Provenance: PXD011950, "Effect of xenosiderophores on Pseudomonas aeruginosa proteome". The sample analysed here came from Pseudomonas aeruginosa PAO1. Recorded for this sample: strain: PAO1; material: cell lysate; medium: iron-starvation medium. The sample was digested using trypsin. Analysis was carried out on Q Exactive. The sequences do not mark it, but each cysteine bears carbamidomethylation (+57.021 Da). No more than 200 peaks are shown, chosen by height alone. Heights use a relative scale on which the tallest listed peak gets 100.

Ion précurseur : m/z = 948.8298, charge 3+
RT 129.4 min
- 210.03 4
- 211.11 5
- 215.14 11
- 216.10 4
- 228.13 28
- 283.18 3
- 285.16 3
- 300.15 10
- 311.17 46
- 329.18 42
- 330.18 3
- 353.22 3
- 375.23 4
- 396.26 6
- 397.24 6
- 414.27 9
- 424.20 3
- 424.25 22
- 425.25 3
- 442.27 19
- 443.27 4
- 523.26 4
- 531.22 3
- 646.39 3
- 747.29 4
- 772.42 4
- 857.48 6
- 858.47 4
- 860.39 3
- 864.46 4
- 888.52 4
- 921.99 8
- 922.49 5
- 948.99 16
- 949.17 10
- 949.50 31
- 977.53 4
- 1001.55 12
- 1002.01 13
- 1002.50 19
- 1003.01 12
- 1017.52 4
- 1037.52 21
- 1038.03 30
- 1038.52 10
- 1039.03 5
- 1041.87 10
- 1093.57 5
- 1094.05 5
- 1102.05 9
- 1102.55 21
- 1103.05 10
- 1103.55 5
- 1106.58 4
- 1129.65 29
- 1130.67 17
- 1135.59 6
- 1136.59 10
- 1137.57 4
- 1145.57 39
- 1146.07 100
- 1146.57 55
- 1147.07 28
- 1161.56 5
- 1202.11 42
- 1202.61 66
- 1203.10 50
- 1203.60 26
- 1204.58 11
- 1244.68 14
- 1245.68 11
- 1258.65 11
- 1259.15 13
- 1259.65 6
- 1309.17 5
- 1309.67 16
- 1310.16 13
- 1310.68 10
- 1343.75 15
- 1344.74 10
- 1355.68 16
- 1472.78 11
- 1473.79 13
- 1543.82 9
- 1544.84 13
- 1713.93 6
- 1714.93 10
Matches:
* LNTIISEACEGLAEVDGALIERETLK, probability 0.99
Modifications: only the fixed ones; Molecular formula: C121H206N32O44S; Calculated monoisotopic mass: 2843.4586 Da; Precursor error: +3.1 ppm; Bond coverage: 16 of 25; Observed mass: 2843.468 Da; Residues the ladder does not order: L1-N2, G11-L12, G17-L19, I20-E21, R22-K26
Fragment matches: 211.11: b2-NH3; 215.14: int TI; 216.10: int NT; 228.13: b2; 300.15: int EGL; 311.17: b3-H2O; 329.18: b3; 330.18: b3 isotope; 414.27: a4; 424.25: b4-H2O; 442.27: b4; 443.27: b4 isotope; 646.39: y5; 772.42: y14^2+; 857.48: y16^2+; 888.52: y7; 921.99: y17^2+; 922.49: y17^2+ isotope; 1002.01: y18^2+; 1002.50: b9; 1037.52: y19^2+; 1038.03: y19^2+ isotope; 1102.05: y20^2+; 1102.55: y20^2+ isotope; 1103.05: y20^2+ 2nd isotope; 1103.55: y20^2+ 3rd isotope; 1129.65: y10; 1145.57: y21^2+; 1146.07: y21^2+ isotope; 1146.57: y21^2+ 2nd isotope; 1147.07: y21^2+ 3rd isotope; 1202.11: y22^2+; 1202.61: y22^2+ isotope; 1203.10: y22^2+ 2nd isotope; 1203.60: y22^2+ 3rd isotope; 1244.68: y11; 1245.68: y11 isotope; 1258.65: y23^2+; 1259.15: y23^2+ isotope; 1259.65: y23^2+ 2nd isotope; 1309.17: y24^2+; 1343.75: y12; 1344.74: y12 isotope; 1472.78: y13; 1473.79: y13 isotope; 1543.82: y14; 1713.93: y16; 1714.93: y16 isotope